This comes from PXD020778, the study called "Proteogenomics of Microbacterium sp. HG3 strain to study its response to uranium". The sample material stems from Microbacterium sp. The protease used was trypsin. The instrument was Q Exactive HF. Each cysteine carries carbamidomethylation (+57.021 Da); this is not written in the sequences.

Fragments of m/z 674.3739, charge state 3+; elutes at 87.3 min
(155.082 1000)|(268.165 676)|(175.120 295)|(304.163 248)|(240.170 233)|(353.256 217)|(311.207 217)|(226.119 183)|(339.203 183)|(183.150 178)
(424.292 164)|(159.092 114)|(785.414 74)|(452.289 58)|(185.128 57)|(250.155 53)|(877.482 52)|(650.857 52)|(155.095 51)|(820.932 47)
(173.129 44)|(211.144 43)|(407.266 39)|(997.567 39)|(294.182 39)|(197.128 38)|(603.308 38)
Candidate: GPLIAPGDVREVITGIEER (very likely)
Chemical formula: C88H149N25O29
Monoisotopic mass: 2020.0953 Da
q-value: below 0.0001
Order not fixed by the main ion series: G1-P2, P6-D8, V9-T14, G15-E17
Identified fragments: y1 at 175.120, y2 at 304.163, y5 at 603.308, y11^2 at 650.857, y14^2 at 785.414, y15^2 at 820.932, y16^2 at 877.482, b2 at 155.082, b3 at 268.165, b5 at 452.289, b3-18 at 250.155, a3 at 240.170, a5 at 424.292, PL-28 internal at 183.150, IA internal at 185.128, PL internal at 211.144, APG internal at 226.119, IAPG internal at 339.203